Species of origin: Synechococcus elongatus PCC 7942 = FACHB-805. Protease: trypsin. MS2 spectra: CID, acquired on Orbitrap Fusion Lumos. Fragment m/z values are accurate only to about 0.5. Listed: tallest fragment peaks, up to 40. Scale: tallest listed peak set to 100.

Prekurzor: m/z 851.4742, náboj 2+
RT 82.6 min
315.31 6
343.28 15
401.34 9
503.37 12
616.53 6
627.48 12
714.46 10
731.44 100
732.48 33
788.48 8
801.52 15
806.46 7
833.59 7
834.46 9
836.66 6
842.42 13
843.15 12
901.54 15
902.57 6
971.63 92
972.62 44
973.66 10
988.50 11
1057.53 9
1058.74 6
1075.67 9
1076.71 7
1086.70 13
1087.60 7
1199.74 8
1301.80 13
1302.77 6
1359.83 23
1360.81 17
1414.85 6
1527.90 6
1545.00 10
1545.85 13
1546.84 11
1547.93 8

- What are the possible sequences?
  #1 (tmt)-IC(cam)LDGLSSPELLR - 99%

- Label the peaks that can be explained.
  y3 at 401.34, y5 at 627.48, y6 at 714.46, y7 at 801.52, y9 at 971.63, y10 at 1086.70, y11 at 1199.74, y12 at 1359.83, b1 at 343.28, b2 at 503.37, b3 at 616.53, b4 at 731.44, b5 at 788.48, b6 at 901.54, b7 at 988.50, b8 at 1075.67, b10 at 1301.80, b11 at 1414.85, b12 at 1527.90, b8-H2O at 1057.53, a1 at 315.31, prec-H2O(2+) at 842.42, b4 13C at 732.48, b6 13C at 902.57, y9 13C at 972.62, b8 13C at 1076.71, y10 13C at 1087.60, b10 13C at 1302.77, y12 13C at 1360.81